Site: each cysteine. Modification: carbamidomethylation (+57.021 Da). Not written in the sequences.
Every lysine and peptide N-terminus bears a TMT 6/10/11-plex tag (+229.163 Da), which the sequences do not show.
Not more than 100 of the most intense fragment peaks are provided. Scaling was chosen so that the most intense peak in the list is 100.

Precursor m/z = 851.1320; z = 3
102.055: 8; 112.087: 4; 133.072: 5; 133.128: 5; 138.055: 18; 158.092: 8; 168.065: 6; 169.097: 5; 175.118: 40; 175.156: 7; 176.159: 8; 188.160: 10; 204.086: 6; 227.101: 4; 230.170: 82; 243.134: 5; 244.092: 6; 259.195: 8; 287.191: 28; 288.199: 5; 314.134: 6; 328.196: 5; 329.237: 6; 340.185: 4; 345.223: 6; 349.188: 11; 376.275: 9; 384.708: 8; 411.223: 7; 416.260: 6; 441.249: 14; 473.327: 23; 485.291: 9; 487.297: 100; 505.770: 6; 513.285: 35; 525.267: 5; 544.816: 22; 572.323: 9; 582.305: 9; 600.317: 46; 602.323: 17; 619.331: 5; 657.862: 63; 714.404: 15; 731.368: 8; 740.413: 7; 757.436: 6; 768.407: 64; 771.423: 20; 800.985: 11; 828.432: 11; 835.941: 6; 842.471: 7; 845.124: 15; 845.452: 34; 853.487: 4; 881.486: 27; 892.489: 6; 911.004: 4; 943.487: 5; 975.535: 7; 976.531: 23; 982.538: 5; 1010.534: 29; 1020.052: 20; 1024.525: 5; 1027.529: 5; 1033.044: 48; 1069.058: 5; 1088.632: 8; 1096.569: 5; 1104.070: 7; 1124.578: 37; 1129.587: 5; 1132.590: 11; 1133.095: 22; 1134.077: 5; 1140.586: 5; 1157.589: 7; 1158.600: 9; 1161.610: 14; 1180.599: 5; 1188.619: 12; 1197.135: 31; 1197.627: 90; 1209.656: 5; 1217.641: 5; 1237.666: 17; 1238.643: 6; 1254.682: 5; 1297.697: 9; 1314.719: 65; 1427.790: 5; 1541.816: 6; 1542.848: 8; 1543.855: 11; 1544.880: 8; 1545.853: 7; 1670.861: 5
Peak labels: 102.055: imm. E, 112.087: imm. R-NH3, 158.092: y1-NH3, 169.097: int(PA), 175.118: y1, 227.101: int(PE), 230.170: tag ion, 243.134: int(LE), 244.092: int(EN), 259.195: a1, 287.191: b1, 288.199: y2, 314.134: int(PES), 328.196: y3-NH3, 340.185: int(LPE), 345.223: y3, 411.223: int(PALE), 416.260: y4, 485.291: a3, 487.297: y5, 513.285: b3, 525.267: int(PALEN), 544.816: y8++, 572.323: a4, 582.305: b4-H2O, 600.317: b4, 602.323: y6, 657.862: y10++, 714.404: y11++, 731.368: y7, 740.413: a6, 768.407: b6, 771.423: y12++, 828.432: int(PEKED), 835.941: y13++, 845.124: p-H2O+++, 845.452: p-NH3+++, 881.486: b7, 892.489: y14++, 911.004: b13++, 975.535: b14++, 976.531: y16++, 982.538: a8, 1010.534: b8, 1020.052: y17++, 1024.525: b15-NH3++, 1033.044: b15++, 1088.632: y8, 1104.070: b17++, 1124.578: b9, 1132.590: b18++, 1133.095: y19++, 1209.656: a10, 1237.666: b10, 1297.697: y10-NH3, 1314.719: y10, 1427.790: y11
Hits:
1. GPESPALENLPEKEDAAGLR (99%)
Molecular formula: C105[13C]8H185N27[15N]2O37
Theoretical neutral mass: 2550.3695 Da
Share of listed intensity explained: 71%
Bond coverage: 16 of 19
Residues the ladder does not order: P2-E3, P5-A6, P11-E12

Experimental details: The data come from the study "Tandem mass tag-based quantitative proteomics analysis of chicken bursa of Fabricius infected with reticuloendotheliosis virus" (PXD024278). Taxon: Gallus gallus. Sample conditions: strain: specific-pathogen-free chicken; material: bursa of Fabricius; fraction: 5. Proteolytic enzyme: trypsin. The peptide ions were fragmented by HCD; the mass spectrometer was Q Exactive Plus.